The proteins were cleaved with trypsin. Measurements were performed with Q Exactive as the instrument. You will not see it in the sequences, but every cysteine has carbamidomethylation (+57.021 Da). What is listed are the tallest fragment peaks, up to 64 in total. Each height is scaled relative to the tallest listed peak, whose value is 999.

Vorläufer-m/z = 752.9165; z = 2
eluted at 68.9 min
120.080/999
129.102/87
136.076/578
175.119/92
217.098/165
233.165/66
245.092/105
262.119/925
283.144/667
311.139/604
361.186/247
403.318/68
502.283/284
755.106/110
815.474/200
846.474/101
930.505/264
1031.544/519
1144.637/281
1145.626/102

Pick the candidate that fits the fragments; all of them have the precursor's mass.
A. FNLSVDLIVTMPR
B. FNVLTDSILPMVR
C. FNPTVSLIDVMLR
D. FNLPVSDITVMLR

Answer: B

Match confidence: 99%
Fragment assignments: imm. F (120.080); y1 (175.119); b2-NH3 (245.092); b2 (262.119); b3 (361.186); y4 (502.283); y7 (815.474); y8 (930.505); y9 (1031.544); y10 (1144.637)